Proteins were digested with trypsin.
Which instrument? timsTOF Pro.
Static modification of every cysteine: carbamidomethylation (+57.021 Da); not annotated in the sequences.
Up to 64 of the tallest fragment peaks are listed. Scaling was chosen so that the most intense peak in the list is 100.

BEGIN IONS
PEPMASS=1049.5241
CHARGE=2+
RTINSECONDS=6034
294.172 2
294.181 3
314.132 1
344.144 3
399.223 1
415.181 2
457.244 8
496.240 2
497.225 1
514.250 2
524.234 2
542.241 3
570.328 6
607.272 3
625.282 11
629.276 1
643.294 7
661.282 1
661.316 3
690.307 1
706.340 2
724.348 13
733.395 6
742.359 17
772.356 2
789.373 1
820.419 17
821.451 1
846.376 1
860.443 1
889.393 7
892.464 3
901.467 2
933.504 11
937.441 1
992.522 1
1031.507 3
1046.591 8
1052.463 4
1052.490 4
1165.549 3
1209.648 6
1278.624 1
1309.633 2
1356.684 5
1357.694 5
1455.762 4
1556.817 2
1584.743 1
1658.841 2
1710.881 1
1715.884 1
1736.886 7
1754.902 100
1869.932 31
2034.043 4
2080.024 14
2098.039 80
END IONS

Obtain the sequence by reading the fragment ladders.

Precursor m/z 1049.5241 at 2+ works out to 2097.034 Da neutral mass.

Start at 19.018 (water plus a proton) and follow the y series from the C-terminus:
y2 294.181: +275.163 = a gap that fits F + K (order open)
y3 457.244: +163.063 = Y
y4 570.328: +113.084 = L/I
y5 733.395: +163.067 = Y
y6 820.419: +87.024 = S
y7 933.504: +113.085 = L/I
y8 1046.591: +113.087 = L/I
y9 1209.648: +163.057 = Y
y10 1356.684: +147.036 = M(+15.99)
y11 1455.762: +99.078 = V
y12 1556.817: +101.055 = T
y14 1754.902: +198.085 = a gap that fits P + T (order open)
y15 1869.932: +115.030 = D
Last y ion to MH+: 228.11 = a gap that fits D + L/I, or E + V, or M + P (order open)

With a proton (1.007) as the starting point, the b ladder from the N-terminus reads:
b ion 344.144: +343.137 = an unread stretch
b ion 542.241: +198.097 = a gap that fits P + T (order open)
b ion 643.294: +101.053 = T
b ion 742.359: +99.065 = V
b ion 889.393: +147.034 = M(+15.99)
b ion 1052.463: +163.070 = Y
b ion 1165.549: +113.086 = L/I
b ion 1278.624: +113.075 = L/I

Putting the steps together: <228.11>D<198.097>TVM(ox)YLLSYLY<275.163>. This is not a full sequence. Mass does not tell L from I, so L stands for either.

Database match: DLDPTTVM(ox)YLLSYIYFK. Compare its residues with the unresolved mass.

228.11 = DL (calculated 228.111)
198.097 = PT (calculated 198.100)
275.163 = FK (calculated 275.163)
The whole peptide comes to 2097.038 Da, against 2097.034 measured.

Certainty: almost certain
Ion assignments: {"y2": 294.18, "DPT internal": 314.13, "b3": 344.14, "PTTV internal": 399.22, "DPTT internal": 415.18, "y3": 457.24, "b5-H2O": 524.23, "b5": 542.24, "y4": 570.33, "b6-H2O": 625.28, "b6": 643.29, "b7-H2O": 724.35, "y5": 733.40, "b7": 742.36, "y6": 820.42, "b8": 889.39, "y7": 933.50, "y8": 1046.59, "b9": 1052.46, "b10": 1165.55, "y9": 1209.65, "b11": 1278.62, "y10": 1356.68, "y10 isotope": 1357.69, "y11": 1455.76, "y12": 1556.82, "y14-H2O": 1736.89, "y14": 1754.90, "y15": 1869.93, "prec": 2098.04}
Looks chimeric with: DVADLFQSAVCSSETLVEK, charge 2, m/z 1049.50; its peaks: b5 514.25, b6 661.32, b7 789.37, y8 892.46, y9 1052.49, y12 1309.63